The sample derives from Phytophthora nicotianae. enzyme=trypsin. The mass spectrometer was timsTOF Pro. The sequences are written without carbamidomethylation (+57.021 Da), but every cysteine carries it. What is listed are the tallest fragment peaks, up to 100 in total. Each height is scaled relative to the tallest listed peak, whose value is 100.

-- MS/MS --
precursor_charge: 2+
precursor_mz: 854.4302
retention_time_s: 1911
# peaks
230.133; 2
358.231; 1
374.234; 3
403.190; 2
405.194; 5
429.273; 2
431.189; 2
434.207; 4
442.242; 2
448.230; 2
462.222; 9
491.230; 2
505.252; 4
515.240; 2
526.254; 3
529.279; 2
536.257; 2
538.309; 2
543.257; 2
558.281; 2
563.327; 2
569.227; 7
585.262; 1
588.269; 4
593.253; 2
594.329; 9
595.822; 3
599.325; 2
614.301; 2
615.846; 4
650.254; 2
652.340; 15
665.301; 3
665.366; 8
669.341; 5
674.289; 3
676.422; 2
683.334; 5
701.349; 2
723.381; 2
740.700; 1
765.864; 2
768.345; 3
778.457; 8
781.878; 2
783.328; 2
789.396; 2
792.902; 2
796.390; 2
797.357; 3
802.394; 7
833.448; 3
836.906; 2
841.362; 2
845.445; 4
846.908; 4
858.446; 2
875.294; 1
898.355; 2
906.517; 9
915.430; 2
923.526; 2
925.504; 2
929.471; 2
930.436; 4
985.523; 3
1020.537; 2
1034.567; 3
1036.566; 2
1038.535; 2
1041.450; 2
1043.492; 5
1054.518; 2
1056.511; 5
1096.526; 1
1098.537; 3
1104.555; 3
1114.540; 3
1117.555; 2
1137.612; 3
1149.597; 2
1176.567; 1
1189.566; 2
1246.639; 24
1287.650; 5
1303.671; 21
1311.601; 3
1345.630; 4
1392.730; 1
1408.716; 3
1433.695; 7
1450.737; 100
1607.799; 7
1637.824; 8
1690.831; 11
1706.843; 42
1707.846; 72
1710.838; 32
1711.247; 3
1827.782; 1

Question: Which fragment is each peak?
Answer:
mz,ion
594.33,y_5
665.37,y_6 +A
778.46,y_7 +L
906.52,y_8 +Q
1034.57,y_9 +Q
1149.60,y_10 +D
1246.64,y_11 +P
1303.67,y_12 +G
652.34,y_12^2
1450.74,y_13 +F
405.19,b_3 +AWF
462.22,b_4 +G
674.29,b_6 +PD
1043.49,b_9 +QQL
1114.54,b_10 +A
1433.70,b_13 +GYV
1096.53,b_10-18
230.13,a_2

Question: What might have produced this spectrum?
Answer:
#1 AWFGPDQQLAGYVQK, 0.99